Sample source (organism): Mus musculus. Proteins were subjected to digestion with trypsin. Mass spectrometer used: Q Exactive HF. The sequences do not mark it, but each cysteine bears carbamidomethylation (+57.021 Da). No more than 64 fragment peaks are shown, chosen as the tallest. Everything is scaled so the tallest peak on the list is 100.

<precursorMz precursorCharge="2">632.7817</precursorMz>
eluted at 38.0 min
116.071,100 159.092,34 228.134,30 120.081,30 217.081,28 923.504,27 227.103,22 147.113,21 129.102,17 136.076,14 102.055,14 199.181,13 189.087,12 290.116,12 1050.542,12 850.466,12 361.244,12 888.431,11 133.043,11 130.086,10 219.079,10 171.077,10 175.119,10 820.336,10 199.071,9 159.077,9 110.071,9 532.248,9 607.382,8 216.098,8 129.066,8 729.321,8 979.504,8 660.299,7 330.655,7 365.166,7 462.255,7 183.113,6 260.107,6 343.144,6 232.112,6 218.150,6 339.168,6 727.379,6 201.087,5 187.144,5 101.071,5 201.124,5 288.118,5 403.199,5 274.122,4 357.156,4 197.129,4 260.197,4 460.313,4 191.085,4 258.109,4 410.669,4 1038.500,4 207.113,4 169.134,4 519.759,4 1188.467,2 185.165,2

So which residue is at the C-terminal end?
P = proline.

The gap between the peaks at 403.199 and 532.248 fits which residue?
Taking the difference yields 129.049, in agreement with glutamate (E), residue mass 129.043.

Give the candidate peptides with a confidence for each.
M[Oxidation]AALEQCLSEP
Probability: 0.99

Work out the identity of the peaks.
101.07	imm. Q
102.06	imm. E
116.07	y1
133.04	imm. C(cam)
191.09	a2
219.08	b2
227.10	y2-H2O
290.12	b3
403.20	b4
532.25	b5
660.30	b6
820.34	b7
Likely interfering peptide: TNAENEFVTIK (2+, m/z 633.32): y1 147.11, b2 216.10, y2 260.20, y3 361.24, y4 460.31, y5 607.38, y7 850.47, y8 979.50, y9 1050.54